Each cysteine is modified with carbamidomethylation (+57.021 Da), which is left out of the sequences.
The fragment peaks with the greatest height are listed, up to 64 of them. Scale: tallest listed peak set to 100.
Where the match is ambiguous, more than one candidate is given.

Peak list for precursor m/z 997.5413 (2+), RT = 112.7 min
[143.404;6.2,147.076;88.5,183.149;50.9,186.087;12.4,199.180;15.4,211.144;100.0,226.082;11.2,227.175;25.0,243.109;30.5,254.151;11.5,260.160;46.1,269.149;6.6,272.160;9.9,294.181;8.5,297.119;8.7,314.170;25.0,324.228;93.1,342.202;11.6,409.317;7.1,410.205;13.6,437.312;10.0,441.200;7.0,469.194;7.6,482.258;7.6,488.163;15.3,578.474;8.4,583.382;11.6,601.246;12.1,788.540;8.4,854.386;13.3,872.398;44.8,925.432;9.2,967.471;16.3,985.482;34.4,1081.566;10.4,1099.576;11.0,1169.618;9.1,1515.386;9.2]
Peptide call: IGTINEEDILANQPLLLQ (90%)
Modified residues: none
Error: -2.6 ppm
Explained intensity: 51%
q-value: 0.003
Organism: Saccharomyces cerevisiae
Order not shown by the fragments: I1-T3, I4-D8, L10-A11, N12-Q13, P14-L16
Interpreted peaks:
mz,ion
324.23,internal PLL
147.08,y1
260.16,y2
872.40,b8
985.48,b9
967.47,b9-H2O
488.16,internal NEED
854.39,b8-H2O
342.20,internal DIL
583.38,y5
254.15,b3-H2O
437.31,internal PLLL
272.16,b3
1169.62,b11
482.26,b5-NH3

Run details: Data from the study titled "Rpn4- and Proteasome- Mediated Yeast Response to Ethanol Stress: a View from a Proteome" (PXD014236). Source organism: Saccharomyces cerevisiae. The sample: medium: YPD. Cleaved with trypsin. The measurements were made on Q Exactive HF.